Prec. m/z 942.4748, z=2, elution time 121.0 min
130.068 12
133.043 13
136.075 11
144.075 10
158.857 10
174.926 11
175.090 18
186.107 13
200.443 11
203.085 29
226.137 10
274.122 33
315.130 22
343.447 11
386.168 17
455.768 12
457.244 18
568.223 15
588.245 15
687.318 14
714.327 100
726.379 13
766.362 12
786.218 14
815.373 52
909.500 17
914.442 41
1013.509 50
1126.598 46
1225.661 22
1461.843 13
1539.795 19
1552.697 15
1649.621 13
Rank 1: MAAAGADAVLVVTPC(+57.02)FYK (0.99)
Modifications: carbamidomethylation on C15
Precursor mass error: +1.5 ppm
Explained intensity: 69%
Bonds covered: 11 of 17
Species: Sparus aurata
Observed mass: 1882.935 Da
Explained peaks:
130.068 12 ?
133.043 13 immonium C(cam)
136.075 11 immonium Y
144.075 10 ?
158.857 10 ?
174.926 11 ?
175.090 18 a2
186.107 13 ?
200.443 11 ?
203.085 29 b2
226.137 10 ?
274.122 33 b3
315.130 22 internal AGAD
343.447 11 ?
386.168 17 ?
455.768 12 ?
457.244 18 y3
568.223 15 internal PC(+57.02)FY
588.245 15 b7
687.318 14 ?
714.327 100 y5
726.379 13 ?
766.362 12 ?
786.218 14 ?
815.373 52 y6
909.500 17 ?
914.442 41 y7
1013.509 50 y8
1126.598 46 y9
1225.661 22 y10
1461.843 13 ?
1539.795 19 y14
1552.697 15 ?
1649.621 13 ?

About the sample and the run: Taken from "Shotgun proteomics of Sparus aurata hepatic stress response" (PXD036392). Sampled organism(s): Sparus aurata. Experimental condition: material: liver; trial: net handling; time: 45 days. Digest: trypsin. Instrument for these spectra: Q Exactive.